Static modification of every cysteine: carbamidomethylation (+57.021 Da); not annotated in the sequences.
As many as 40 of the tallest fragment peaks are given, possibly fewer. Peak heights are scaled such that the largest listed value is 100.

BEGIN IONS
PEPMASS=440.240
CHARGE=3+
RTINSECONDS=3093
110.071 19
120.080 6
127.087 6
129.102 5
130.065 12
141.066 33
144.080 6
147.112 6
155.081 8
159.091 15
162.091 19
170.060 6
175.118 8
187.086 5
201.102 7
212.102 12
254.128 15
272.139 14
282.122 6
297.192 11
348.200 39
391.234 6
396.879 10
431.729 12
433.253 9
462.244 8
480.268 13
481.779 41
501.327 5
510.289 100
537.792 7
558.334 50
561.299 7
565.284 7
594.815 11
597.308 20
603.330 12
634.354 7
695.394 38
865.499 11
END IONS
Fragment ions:
mz,ion
110.071,imm H
127.087,int. GP-CO
155.081,int. GP
159.091,imm W
175.118,y1
212.102,int. GPG
272.139,a2
282.122,b2-H2O
348.200,y7^2
433.253,y9^2
462.244,int. PGLHG
481.779,y10^2
510.289,y11^2
558.334,y6
594.815,y12-NH3^2
603.330,y12^2
695.394,y7
865.499,y9
Matches: {"[Acetyl]-AWGPGLHGGIVGR": "99%"}
Chemical formula: C60H91N19O15 | Theoretical neutral mass: 1317.6942 Da | Species: Homo sapiens | Stretches of unproven order: G5-L6, G8-G12

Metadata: This one is from Homo sapiens. Protease: trypsin. The technique used to fragment the peptides was HCD.